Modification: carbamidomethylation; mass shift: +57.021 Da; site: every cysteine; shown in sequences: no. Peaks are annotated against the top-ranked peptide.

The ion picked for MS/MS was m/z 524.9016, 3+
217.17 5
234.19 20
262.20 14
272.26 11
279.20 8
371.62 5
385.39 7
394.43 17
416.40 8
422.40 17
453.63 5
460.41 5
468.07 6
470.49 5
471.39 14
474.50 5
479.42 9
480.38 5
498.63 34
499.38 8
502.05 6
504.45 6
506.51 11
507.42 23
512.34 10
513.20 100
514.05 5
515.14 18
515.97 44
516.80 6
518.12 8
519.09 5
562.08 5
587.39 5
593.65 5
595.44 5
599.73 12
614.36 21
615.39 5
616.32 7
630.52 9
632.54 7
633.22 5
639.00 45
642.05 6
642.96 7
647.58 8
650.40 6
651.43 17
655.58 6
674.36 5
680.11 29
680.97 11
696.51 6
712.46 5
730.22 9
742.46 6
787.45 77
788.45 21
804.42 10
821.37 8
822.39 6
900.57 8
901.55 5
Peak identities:
| m/z | ion |
|---|---|
| 272.26 | y2 +PR |
| 385.39 | y3 +L |
| 614.36 | y5 +DN |
| 742.46 | y6 +Q |
| 371.62 | y6++ |
| 422.40 | y7++ +T |
| 479.42 | y8++ +N |
| 279.20 | b2 +YD |
| 616.32 | b5 +SSY |
| 730.22 | b6 +N |
| 416.40 | b7++ +T |
| 651.43 | b11++ |
| 639.00 | y11-H2O++ |
| 471.39 | b8-H2O++ |
| 615.39 | y5 13C |
Interpretation: YDSSYNTQDNLPR
Confidence in the match: 99%
Precursor mass error: -1.4 ppm | Share of listed intensity explained: 23% | Backbone bonds with an ion: 7 of 12 | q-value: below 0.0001

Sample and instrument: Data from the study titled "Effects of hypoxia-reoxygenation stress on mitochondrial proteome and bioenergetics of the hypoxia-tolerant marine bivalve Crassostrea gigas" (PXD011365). Sample source (organism): Magallana gigas. Experimental condition: material: gill mitochondria; extract: phosphoprotein-enriched mitochondrial proteins. For digestion, trypsin was used. Fragment masses are of low resolution, good to about 0.5 m/z.